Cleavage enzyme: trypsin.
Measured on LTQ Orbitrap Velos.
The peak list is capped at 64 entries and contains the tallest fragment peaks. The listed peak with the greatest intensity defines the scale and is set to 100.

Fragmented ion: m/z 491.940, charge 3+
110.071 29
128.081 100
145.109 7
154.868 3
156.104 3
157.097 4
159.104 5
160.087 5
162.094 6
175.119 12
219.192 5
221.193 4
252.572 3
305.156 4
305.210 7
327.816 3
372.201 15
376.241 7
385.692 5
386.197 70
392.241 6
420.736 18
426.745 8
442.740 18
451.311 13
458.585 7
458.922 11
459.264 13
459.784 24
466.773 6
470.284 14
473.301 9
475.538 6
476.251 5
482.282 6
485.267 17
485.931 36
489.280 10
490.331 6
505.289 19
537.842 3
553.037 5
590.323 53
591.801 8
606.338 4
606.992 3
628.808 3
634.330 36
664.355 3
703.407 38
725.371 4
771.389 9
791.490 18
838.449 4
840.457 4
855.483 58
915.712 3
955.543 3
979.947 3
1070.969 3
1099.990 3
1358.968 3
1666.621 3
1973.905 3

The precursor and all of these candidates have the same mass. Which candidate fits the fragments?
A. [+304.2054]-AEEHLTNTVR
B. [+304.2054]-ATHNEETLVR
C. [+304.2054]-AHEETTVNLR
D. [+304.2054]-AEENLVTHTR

Candidate A. How many b and y ions does each candidate match? 11 for A, 1 for B, 4 for C and 6 for D.

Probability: 0.90
Fragment matches: 175.119 [y(1)], 489.280 [y(4)], 590.323 [y(5)], 703.407 [y(6)], 840.457 [y(7)], 420.736 [y(7)++], 505.289 [b(2)], 634.330 [b(3)], 771.389 [b(4)], 386.197 [b(4)++], 442.740 [b(5)++], 476.251 [y(8)-H2O++], 591.801 [b(8)-H2O++], 606.338 [a(3)], 485.931 [parent-H2O+++], 110.071 [imm H], 305.210 [whole tag]